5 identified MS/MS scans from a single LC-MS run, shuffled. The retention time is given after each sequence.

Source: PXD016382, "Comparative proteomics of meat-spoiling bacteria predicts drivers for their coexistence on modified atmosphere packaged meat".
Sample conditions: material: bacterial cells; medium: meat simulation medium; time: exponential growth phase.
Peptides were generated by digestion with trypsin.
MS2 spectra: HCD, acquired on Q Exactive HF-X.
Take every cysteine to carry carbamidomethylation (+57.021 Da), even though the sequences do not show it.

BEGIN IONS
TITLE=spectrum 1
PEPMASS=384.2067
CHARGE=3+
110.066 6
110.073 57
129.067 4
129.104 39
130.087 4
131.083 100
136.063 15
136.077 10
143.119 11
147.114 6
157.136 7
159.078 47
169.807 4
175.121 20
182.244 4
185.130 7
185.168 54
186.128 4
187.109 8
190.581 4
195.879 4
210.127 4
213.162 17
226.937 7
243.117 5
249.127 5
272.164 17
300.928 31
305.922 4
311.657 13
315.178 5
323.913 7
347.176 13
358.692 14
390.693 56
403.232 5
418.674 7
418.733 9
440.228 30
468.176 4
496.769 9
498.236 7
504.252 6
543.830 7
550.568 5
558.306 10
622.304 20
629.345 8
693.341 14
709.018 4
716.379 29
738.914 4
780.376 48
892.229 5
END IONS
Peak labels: 175.12 y1, 622.30 y5, 311.66 y5++, 693.34 y6, 347.18 y6++, 780.38 y7, 390.69 y7++, 440.23 y8++, 496.77 y9++, 159.08 b2, 272.16 b3, 558.31 y5-CH4SO, 629.35 y6-CH4SO, 315.18 y6-CH4SO++, 716.38 y7-CH4SO, 358.69 y7-CH4SO++, 131.08 a2, 129.07 internal AG, 157.14 internal AL-CO, 185.13 internal AL, 185.17 internal LV-CO, 187.11 internal VS, 213.16 internal LV
Rank 1: SALVSAGDM[Oxidation]KR
Estimated probability: 0.99
Eluted at 25.4 min

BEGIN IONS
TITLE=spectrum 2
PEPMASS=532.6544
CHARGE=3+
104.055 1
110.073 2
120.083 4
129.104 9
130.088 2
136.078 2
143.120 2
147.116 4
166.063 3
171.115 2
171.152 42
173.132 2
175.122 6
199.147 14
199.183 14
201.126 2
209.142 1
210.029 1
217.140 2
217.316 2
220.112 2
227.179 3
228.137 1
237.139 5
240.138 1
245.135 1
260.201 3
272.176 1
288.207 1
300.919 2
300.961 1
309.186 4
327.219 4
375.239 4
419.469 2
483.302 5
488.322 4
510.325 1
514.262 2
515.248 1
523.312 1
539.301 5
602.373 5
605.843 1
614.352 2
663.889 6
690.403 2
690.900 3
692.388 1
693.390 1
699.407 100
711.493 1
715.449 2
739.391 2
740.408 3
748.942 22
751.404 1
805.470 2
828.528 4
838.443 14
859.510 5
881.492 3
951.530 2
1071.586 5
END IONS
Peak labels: 175.12 y1, 288.21 y2, 375.24 y3, 488.32 y4, 602.37 y5, 715.45 y6, 859.51 y8, 1071.59 y10, 614.35 y11++, 663.89 y12++, 699.41 y13++, 748.94 y14++, 199.15 b2, 881.49 b9, 605.84 y11-NH3++, 690.40 y13-H2O++, 690.90 y13-NH3++, 171.15 a2, 143.12 internal VA-CO, 171.12 internal VA, 173.13 internal SL-CO, 201.13 internal SL, 228.14 internal LN, 327.22 internal AVR
Rank 1: VVAVRPDGSLNISLR
Estimated probability: 0.99
Eluted at 47.6 min

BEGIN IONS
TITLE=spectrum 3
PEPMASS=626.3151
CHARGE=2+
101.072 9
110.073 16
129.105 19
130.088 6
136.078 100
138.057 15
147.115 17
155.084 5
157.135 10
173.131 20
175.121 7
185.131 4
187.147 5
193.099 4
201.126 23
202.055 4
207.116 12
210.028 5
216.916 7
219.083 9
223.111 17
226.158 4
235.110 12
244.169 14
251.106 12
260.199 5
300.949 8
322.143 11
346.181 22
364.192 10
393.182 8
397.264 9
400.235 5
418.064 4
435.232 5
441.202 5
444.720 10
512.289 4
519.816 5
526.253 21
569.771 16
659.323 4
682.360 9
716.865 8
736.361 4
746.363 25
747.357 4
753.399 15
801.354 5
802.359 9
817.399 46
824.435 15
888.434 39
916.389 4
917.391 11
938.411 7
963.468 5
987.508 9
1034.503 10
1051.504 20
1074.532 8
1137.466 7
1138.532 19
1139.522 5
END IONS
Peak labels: 147.12 y1, 260.20 y2, 397.26 y3, 512.29 y4, 659.32 y5, 746.36 y6, 817.40 y7, 888.43 y8, 444.72 y8++, 1051.50 y9, 526.25 y9++, 1138.53 y10, 569.77 y10++, 201.13 b2, 364.19 b3, 435.23 b4, 129.11 y1-H2O, 130.09 y1-NH3, 682.36 y6-CH4SO, 753.40 y7-CH4SO, 824.44 y8-CH4SO, 987.51 y9-CH4SO, 1074.53 y10-CH4SO, 346.18 b3-H2O, 173.13 a2, 207.12 internal YA-CO, 223.11 internal SY-CO, 235.11 internal YA, 251.11 internal SY, 322.14 internal SYA, 393.18 internal SYAA, 110.07 imm(H), 136.08 imm(Y)
Rank 1: ISYAASM[Oxidation]DHLK
Estimated probability: 0.99
Eluted at 30.5 min

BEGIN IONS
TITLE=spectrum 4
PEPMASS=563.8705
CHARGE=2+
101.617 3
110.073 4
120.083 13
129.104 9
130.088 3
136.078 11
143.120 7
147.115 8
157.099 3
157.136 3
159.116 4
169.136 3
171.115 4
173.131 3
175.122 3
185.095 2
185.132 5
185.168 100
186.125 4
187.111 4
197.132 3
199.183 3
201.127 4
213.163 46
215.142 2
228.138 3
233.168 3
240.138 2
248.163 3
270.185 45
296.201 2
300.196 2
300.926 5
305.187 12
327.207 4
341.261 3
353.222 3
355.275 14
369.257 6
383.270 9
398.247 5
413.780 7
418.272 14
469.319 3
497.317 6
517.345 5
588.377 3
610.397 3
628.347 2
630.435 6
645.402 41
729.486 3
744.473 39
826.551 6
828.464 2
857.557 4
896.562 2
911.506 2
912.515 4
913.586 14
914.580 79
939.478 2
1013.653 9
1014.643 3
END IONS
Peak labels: 147.12 y1, 248.16 y2, 305.19 y3, 418.27 y4, 517.35 y5, 588.38 y6, 645.40 y7, 744.47 y8, 857.56 y9, 914.58 y10, 1013.65 y11, 213.16 b2, 270.19 b3, 383.27 b4, 610.40 b7, 129.10 y1-H2O, 130.09 y1-NH3, 896.56 y10-H2O, 185.17 a2, 355.28 a4, 143.12 internal GL-CO, 157.10 internal VG, 171.12 internal GL, 228.14 internal VGA, 327.21 internal GLVG, 369.26 internal VGLV
Rank 1: IVGLVGAVIGTK
Estimated probability: 0.99
Eluted at 54.4 min

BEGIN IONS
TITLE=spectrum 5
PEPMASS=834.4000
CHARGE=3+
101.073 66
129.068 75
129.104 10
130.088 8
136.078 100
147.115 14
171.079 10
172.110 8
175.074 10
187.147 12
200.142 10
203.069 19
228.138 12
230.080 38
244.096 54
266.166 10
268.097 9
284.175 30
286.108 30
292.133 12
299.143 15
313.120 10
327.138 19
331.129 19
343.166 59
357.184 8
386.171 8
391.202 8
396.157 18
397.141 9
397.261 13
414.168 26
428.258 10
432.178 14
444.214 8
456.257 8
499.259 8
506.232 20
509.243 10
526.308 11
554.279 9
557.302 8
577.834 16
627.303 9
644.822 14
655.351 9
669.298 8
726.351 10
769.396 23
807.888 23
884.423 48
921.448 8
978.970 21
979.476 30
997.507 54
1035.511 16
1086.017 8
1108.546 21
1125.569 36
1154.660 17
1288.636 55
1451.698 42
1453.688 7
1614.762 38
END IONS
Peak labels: 147.12 y1, 284.18 y2, 397.26 y3, 526.31 y4, 655.35 y5, 769.40 y6, 884.42 y7, 997.51 y8, 499.26 y8++, 1125.57 y9, 1288.64 y10, 644.82 y10++, 1451.70 y11, 726.35 y11++, 1614.76 y12, 807.89 y12++, 921.45 y14++, 978.97 y15++, 1035.51 y16++, 129.07 b2, 244.10 b3, 331.13 b4, 432.18 b5, 129.10 y1-H2O, 130.09 y1-NH3, 266.17 y2-H2O, 1108.55 y9-NH3, 554.28 y9-H2O++, 313.12 b4-H2O, 414.17 b5-H2O, 101.07 a2, 175.07 internal DS-CO, 200.14 internal NI-CO, 203.07 internal DS, 228.14 internal NI, 230.08 internal DN, 292.13 internal YQ, 299.14 internal YY-CO, 327.14 internal YY, 343.17 internal IDN, 357.18 internal QLD, 391.20 internal NIY, 444.21 internal TIDN, 506.23 internal DNIY, 509.24 internal EELH, 136.08 imm(Y), 979.48 y15++ iso1
Rank 1: GADSTIDNIYYYQLDNEELHK
Estimated probability: 0.99
Eluted at 51.1 min